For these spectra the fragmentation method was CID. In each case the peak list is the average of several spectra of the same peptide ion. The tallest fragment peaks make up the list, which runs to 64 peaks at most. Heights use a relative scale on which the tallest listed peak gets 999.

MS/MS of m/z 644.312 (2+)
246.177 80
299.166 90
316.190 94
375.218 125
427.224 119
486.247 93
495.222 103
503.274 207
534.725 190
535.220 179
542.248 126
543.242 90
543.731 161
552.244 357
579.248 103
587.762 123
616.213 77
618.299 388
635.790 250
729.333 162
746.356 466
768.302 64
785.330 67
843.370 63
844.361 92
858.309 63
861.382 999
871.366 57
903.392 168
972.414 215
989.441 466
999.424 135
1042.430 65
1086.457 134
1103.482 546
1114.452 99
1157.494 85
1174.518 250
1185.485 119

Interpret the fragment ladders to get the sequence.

Precursor at m/z 644.312 and 2+, hence neutral mass 1286.609 Da.

Start at 19.018 (water plus a proton) and follow the y series from the C-terminus:
y2 246.177: +227.159 = possibly K + V
y3 375.218: +129.041 = E
y4 503.274: +128.056 = Q
y5 618.299: +115.025 = D
y6 746.356: +128.057 = Q
y7 861.382: +115.026 = D
y8 989.441: +128.059 = Q
y9 1103.482: +114.041 = N
y10 1174.518: +71.036 = A
Going from the last y ion to the whole peptide (MH+): 113.10 = L/I

b ladder from the N-terminus, baseline proton = 1.007:
b? 299.166: +298.159 = an open gap
b? 427.224: +128.058 = Q
b? 542.248: +115.024 = D
b? 785.330: +243.082 = possibly D + Q, or E + N, or G + W
b? 1042.430: +257.100 = possibly A + W, or E + Q
Final b -> MH+ less water: 227.18 = possibly K + V

Putting the steps together: LANQDQDQE[227.159]. This is not a full sequence. Read L as L or I.

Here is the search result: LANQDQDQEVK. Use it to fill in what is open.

227.159 Da is VK, whose residues add up to 227.163.
The whole peptide comes to 1286.610 Da, against 1286.609 measured.

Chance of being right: 0.99
Annotation:
ion	m/z
y2	246.18
b3	299.17
y3	375.22
b4	427.22
y4-NH3	486.25
y8^2	495.22
y4	503.27
b5	542.25
y9-H2O^2	543.24
y9-NH3^2	543.73
y9^2	552.24
y10-NH3^2	579.25
y10^2	587.76
y5	618.30
parent-NH3^2	635.79
y6-NH3	729.33
y6	746.36
b7-NH3	768.30
b7	785.33
y7-H2O	843.37
y7-NH3	844.36
y7	861.38
y8-NH3	972.41
y8	989.44
b9	1042.43
y9-NH3	1086.46
y9	1103.48
y10-NH3	1157.49
y10	1174.52